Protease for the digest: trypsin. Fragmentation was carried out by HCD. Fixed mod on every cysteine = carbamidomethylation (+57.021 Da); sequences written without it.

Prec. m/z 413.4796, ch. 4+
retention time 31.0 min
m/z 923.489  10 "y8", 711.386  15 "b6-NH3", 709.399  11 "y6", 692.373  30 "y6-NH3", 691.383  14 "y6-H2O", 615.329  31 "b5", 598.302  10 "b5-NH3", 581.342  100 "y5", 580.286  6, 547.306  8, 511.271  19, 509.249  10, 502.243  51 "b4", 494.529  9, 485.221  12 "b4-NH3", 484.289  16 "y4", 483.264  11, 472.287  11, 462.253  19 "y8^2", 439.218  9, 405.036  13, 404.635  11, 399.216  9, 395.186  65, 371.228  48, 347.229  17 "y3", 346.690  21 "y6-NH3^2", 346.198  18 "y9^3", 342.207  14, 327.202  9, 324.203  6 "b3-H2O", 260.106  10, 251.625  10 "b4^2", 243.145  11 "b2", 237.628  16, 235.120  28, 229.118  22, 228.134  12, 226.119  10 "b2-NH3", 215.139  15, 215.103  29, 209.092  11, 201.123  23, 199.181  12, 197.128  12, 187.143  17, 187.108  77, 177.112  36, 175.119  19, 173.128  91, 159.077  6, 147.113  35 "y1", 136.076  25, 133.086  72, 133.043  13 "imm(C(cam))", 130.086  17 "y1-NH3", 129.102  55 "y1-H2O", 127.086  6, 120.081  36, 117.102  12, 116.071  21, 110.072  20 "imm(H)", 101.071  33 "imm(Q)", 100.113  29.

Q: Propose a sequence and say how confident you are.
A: NKVCLLDVQPHTVK (confidence 99%)

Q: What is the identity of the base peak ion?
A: m/z 581.342: y5, the last 5 residues (PHTVK), charge 1+.

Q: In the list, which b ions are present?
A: b2, b4 and b5.